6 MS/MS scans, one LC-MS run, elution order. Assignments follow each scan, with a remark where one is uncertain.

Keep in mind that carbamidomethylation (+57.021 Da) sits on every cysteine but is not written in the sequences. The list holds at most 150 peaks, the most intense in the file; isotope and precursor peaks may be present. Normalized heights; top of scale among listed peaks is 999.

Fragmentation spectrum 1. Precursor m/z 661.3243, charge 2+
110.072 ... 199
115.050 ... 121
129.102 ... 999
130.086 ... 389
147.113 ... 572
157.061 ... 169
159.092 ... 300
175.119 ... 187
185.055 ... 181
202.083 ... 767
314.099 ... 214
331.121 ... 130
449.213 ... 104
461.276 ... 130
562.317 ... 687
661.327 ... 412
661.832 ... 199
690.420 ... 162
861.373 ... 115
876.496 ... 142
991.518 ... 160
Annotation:
y1+: 147.113
y4+: 461.276
y7+: 876.496
y8+: 991.518
b2+: 202.083
b3+: 331.121
b7+: 861.373
y1-H2O+: 129.102
y1-NH3+: 130.086
b2-NH3+: 185.055
b3-NH3+: 314.099
p++: 661.327
p++ isotope: 661.832
Top hit: SNEDCK[Methyl]ISNIK
Match confidence: strong
Order not shown by the fragments: S1-N2, C5-I7, S8-I10

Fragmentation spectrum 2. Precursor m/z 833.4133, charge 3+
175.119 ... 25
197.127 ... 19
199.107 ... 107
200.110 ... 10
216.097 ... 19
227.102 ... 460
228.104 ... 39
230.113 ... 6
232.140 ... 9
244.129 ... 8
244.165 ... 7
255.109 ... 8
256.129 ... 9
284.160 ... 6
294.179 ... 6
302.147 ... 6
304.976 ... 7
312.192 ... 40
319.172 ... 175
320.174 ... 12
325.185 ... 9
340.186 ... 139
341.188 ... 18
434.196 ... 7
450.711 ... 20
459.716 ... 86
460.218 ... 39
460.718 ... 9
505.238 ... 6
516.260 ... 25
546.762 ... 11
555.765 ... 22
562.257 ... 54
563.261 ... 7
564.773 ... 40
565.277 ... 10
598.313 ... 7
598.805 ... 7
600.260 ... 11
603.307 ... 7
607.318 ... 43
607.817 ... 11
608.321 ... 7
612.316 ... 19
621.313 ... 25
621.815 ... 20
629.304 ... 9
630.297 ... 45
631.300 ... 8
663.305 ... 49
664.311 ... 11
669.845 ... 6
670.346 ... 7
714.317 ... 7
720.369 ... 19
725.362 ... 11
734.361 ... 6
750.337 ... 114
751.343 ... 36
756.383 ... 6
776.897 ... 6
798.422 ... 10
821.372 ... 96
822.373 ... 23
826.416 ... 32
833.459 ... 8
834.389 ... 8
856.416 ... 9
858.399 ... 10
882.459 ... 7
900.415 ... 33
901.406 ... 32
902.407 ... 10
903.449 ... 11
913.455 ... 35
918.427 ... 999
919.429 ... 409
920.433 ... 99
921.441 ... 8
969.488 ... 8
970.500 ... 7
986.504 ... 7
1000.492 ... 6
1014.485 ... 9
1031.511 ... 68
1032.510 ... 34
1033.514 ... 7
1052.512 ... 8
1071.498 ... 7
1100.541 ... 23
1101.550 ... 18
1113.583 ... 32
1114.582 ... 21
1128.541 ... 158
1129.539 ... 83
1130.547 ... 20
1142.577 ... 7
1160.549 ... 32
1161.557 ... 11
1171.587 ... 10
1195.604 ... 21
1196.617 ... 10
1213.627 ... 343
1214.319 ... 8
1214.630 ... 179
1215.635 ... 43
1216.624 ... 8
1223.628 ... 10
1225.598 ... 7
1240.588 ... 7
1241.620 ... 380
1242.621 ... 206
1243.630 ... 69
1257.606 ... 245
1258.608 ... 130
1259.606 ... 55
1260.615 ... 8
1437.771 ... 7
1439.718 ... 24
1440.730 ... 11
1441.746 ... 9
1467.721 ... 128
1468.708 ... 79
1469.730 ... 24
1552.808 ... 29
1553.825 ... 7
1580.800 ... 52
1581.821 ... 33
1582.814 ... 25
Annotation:
y1+: 175.119
y2+: 232.140
y3+: 319.172
y4+: 434.196
y5+: 505.238
y6+: 562.257
y7+: 663.305
y8+: 750.337
y9+: 821.372
y10+: 918.427
y10++: 459.716
y11+: 1031.511
y11++: 516.260
y12+: 1160.549
y13+: 1257.606
y13++: 629.304
b3+: 216.097
b8+: 630.297
b10+: 826.416
b11+: 913.455
b12+: 1014.485
b14+: 1128.541
b14++: 564.773
b15+: 1241.620
b15++: 621.313
b16++: 669.845
b17+: 1467.721
b17++: 734.361
b18+: 1580.800
y3-NH3+: 302.147
y10-H2O+: 900.415
y10-NH3+: 901.406
y10-H2O++: 450.711
y13-NH3+: 1240.588
b4-H2O+: 255.109
b14-H2O++: 555.765
b17-H2O++: 725.362
a10+: 798.422
a12+: 986.504
a14+: 1100.541
a15+: 1213.627
a17+: 1439.718
a18+: 1552.808
internal-PV: 197.127
internal-PE-CO: 199.107
internal-PE: 227.102
internal-TGA: 230.113
internal-PAS: 256.129
internal-PVS: 284.160
internal-GGLP: 325.185
internal-LPE: 340.186
internal-PE-CO isotope: 200.110
internal-PE isotope: 228.104
y3+ isotope: 320.174
internal-LPE isotope: 341.188
y10++ isotope: 460.218
y10++ 2nd isotope: 460.718
y6+ isotope: 563.261
b14++ isotope: 565.277
b15++ isotope: 621.815
b8+ isotope: 631.300
y7+ isotope: 664.311
b16++ isotope: 670.346
y8+ isotope: 751.343
y9+ isotope: 822.373
y10-NH3+ isotope: 902.407
y10+ isotope: 919.429
y10+ 2nd isotope: 920.433
y10+ 3rd isotope: 921.441
y11+ isotope: 1032.510
y11+ 2nd isotope: 1033.514
a14+ isotope: 1101.550
b14+ isotope: 1129.539
b14+ 2nd isotope: 1130.547
y12+ isotope: 1161.557
a15+ isotope: 1214.630
a15+ 2nd isotope: 1215.635
b15+ isotope: 1242.621
b15+ 2nd isotope: 1243.630
y13+ isotope: 1258.608
y13+ 2nd isotope: 1259.606
y13+ 3rd isotope: 1260.615
a17+ isotope: 1440.730
a18+ isotope: 1553.825
Top hit: AGSGSGGRPVSTGGLPEIPASTGADSGR
Match confidence: moderate

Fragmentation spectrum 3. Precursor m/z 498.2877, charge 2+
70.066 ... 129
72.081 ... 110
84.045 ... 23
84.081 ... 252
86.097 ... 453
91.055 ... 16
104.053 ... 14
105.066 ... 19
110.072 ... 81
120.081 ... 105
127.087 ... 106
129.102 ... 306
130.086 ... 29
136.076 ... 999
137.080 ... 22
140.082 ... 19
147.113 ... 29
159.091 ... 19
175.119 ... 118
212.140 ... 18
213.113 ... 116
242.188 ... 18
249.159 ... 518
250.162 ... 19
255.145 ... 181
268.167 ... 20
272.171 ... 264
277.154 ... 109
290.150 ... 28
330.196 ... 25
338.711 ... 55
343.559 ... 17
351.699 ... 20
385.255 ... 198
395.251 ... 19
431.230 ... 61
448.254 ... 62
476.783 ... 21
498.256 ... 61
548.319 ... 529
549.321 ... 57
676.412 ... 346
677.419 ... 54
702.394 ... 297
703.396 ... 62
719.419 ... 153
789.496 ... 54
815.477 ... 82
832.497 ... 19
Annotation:
y1+: 175.119
y2+: 272.171
y3+: 385.255
y4+: 548.319
y5+: 719.419
y6+: 832.497
b2+: 277.154
b3+: 448.254
y2-NH3+: 255.145
y5-NH3+: 702.394
y5-NH3++: 351.699
y6-NH3+: 815.477
b3-NH3+: 431.230
a2+: 249.159
P immonium: 70.066
L/I immonium: 86.097
Y immonium: 136.076
Y immonium isotope: 137.080
a2+ isotope: 250.162
y4+ isotope: 549.321
y5-NH3+ isotope: 703.396
Top hit: YLK[Carbamyl]YLPR
Match confidence: moderate
Close rivals: [Carbamyl]-YLKYLPR - very weak
The fragments leave the site open.

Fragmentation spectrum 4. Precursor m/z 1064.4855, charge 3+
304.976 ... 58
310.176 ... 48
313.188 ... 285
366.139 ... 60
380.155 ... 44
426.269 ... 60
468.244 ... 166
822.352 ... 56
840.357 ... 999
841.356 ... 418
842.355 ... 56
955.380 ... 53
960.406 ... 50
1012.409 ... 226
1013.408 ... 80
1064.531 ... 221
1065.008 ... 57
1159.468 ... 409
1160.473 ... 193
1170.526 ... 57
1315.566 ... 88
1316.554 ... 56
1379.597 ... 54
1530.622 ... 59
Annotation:
y2+: 310.176
y4+: 468.244
y7+: 840.357
y8+: 955.380
y9+: 1012.409
y10+: 1159.468
y12+: 1315.566
y14+: 1530.622
b3+: 313.188
b4+: 426.269
y7-H2O+: 822.352
y7+ isotope: 841.356
y7+ 2nd isotope: 842.355
y9+ isotope: 1013.408
y10+ isotope: 1160.473
Top hit: VVNLCNGKNQCSITATNGVFGDPCDGTYK isolated at M+2
Match confidence: very weak
Close rivals: VVNLCN[Deamidated]GKNQCSITATNGVFGDPCDGTYK isolated at M+1 - very weak; VVNLCNGKNQCSITATN[Deamidated]GVFGDPCDGTYK isolated at M+1 - very weak
A deamidated peptide is hard to tell from a heavier isotope of the unmodified one.

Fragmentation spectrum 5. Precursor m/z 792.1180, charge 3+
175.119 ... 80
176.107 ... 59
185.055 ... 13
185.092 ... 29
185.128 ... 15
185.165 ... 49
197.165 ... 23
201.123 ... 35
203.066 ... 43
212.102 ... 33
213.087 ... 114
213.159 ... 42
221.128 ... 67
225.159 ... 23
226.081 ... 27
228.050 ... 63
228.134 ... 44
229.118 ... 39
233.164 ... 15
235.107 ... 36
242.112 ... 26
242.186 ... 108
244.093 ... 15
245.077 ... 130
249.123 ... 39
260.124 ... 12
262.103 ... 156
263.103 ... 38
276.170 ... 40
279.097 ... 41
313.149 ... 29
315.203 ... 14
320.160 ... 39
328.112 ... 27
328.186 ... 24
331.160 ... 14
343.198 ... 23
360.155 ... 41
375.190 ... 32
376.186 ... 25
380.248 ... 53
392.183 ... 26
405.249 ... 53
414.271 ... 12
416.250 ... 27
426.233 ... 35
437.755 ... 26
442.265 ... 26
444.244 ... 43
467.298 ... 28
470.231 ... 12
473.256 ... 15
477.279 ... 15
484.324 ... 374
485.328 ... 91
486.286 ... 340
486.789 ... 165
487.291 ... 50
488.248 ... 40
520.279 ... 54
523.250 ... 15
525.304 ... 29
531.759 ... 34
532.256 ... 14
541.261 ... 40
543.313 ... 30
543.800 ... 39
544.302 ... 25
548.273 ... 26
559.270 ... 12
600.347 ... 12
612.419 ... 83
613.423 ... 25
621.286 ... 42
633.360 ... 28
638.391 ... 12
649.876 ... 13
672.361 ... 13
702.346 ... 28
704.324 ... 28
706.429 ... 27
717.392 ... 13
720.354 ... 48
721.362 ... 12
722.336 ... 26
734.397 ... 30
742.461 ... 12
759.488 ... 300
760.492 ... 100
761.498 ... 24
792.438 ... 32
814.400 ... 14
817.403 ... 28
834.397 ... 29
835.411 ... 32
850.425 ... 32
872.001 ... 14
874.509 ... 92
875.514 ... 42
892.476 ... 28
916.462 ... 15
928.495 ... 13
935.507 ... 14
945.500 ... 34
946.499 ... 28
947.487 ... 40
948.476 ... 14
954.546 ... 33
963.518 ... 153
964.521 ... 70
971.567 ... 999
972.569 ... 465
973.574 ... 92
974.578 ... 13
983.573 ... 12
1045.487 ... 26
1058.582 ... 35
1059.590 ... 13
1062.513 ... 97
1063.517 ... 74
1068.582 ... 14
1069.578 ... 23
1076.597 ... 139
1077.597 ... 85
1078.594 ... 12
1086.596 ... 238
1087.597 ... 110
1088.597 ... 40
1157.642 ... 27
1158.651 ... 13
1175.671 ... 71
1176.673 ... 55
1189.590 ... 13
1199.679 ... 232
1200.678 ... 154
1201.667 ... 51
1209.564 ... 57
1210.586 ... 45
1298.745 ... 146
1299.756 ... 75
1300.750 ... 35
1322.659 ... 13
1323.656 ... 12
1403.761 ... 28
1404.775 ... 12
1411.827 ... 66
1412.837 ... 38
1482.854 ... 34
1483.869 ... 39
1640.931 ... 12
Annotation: none
Top hit: no reliable match

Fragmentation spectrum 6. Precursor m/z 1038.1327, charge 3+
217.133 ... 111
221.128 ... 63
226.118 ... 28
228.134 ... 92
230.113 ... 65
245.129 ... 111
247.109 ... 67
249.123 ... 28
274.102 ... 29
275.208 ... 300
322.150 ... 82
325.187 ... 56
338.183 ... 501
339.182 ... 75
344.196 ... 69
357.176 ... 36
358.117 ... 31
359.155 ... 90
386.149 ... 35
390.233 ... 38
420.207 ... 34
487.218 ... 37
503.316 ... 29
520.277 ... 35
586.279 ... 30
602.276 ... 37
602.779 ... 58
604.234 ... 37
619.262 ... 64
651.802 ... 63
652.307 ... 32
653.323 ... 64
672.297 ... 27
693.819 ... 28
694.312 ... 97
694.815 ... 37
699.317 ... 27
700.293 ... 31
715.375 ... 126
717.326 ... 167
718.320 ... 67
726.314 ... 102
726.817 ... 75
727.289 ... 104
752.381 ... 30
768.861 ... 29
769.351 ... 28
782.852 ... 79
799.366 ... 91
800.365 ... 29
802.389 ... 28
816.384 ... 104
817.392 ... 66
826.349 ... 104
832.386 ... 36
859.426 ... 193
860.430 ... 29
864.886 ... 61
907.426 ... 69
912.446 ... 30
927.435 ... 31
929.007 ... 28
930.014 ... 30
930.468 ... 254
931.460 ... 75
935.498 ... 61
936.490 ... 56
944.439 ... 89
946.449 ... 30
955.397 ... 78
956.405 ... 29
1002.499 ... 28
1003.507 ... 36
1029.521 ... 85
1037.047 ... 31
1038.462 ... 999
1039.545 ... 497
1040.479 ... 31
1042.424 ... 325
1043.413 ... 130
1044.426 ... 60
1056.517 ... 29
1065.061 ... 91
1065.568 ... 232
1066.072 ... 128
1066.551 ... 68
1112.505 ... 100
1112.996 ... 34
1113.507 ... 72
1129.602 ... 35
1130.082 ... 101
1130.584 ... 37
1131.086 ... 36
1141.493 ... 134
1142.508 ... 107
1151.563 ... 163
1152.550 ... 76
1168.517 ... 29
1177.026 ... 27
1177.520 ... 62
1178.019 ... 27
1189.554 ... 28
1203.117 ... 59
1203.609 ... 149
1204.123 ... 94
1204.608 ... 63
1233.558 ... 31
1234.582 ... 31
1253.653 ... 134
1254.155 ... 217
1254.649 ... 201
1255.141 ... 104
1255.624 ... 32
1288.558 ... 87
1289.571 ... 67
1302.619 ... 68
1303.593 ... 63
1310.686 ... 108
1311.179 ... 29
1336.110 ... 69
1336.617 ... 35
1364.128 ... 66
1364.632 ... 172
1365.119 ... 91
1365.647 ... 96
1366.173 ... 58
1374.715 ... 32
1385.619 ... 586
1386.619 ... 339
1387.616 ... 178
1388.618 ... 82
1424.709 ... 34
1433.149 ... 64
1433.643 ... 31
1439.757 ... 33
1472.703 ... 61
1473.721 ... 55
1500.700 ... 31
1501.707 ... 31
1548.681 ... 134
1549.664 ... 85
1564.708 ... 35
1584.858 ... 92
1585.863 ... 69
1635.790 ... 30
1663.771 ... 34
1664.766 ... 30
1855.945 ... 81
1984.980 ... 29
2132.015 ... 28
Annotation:
y2+: 338.183
y5+: 727.289
y6+: 826.349
y7+: 955.397
y8+: 1042.424
y9+: 1141.493
y10+: 1288.558
y11+: 1385.619
y12+: 1548.681
y19++: 1112.505
y20++: 1177.026
y21++: 1233.558
y24++: 1364.128
b3+: 386.149
b14++: 726.314
b15+: 1564.708
b15++: 782.852
y20-NH3++: 1168.517
b3-CH4SO+: 322.150
b15-CH4SO+: 1500.700
b16-CH4SO+: 1663.771
internal-PFV: 344.196
b14++ isotope: 726.817
y7+ isotope: 956.405
y20++ isotope: 1177.520
y20++ 2nd isotope: 1178.019
y10+ isotope: 1289.571
y24++ isotope: 1364.632
y11+ isotope: 1386.619
y11+ 2nd isotope: 1387.616
y11+ 3rd isotope: 1388.618
b15-CH4SO+ isotope: 1501.707
b16-CH4SO+ isotope: 1664.766
Top hit: TM[Oxidation]HGGFLEGPISEGIYPFVSEVNCDYR with a sodium ion in place of a proton (+21.982 Da) (unlocalised)
Match confidence: strong

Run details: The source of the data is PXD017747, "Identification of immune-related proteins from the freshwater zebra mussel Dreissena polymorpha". The sample analysed here came from Dreissena polymorpha. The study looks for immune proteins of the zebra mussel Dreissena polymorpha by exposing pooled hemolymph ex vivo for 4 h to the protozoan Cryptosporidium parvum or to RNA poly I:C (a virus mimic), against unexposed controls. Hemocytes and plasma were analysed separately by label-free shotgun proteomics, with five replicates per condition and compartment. The digest was prepared with trypsin. Instrument for these spectra: Q Exactive HF.